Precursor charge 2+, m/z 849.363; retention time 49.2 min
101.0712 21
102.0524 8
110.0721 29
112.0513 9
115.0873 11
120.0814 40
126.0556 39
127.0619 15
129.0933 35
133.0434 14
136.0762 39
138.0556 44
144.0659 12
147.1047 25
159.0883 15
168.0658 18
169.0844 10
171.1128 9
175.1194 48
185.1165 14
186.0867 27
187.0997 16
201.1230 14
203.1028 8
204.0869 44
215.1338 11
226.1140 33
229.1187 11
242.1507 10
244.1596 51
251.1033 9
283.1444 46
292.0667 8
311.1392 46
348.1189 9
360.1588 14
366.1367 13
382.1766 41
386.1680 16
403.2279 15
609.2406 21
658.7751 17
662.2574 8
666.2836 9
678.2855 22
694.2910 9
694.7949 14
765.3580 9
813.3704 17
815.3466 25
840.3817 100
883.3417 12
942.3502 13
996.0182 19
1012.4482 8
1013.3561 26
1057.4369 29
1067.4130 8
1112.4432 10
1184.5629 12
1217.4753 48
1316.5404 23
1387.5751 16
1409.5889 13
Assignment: FYAVC(+57.02)NQHC(+57.02)DIDR [firm, 99%]
Modifications: carbamidomethylation on C5 and carbamidomethylation on C9; Molecular formula: C71H104N22O23S2; Backbone bonds with an ion: 8 of 12; Protein match: Mucin-5B (MUC5B, Q9HC84); Protein positions: 4969-4981; Protein's organism: Homo sapiens; Neutral mass: 1696.711 Da; Termini: one end was not made by the enzyme
What each peak is: 175.1194 = y1 +R, 403.2279 = y3 +ID, 678.2855 = y5 +C(+57.02)D, 815.3466 = y6 +H, 1057.4369 = y8 +NQ, 1217.4753 = y9 +C(+57.02), 609.2406 = y9²⁺, 1316.5404 = y10 +V, 658.7751 = y10²⁺, 1387.5751 = y11 +A, 694.2910 = y11²⁺, 311.1392 = b2 +FY, 382.1766 = b3 +A, 283.1444 = a2, 101.0712 = imm. Q, 110.0721 = imm. H, 120.0814 = imm. F, 133.0434 = imm. C(cam), 136.0762 = imm. Y, 694.7949 = y11²⁺ M+1

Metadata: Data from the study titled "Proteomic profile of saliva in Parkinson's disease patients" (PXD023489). The sample was taken from Homo sapiens. Conditions of this sample: material: saliva. Enzyme used for proteolysis: trypsin. The experiment used Q Exactive as its mass spectrometer.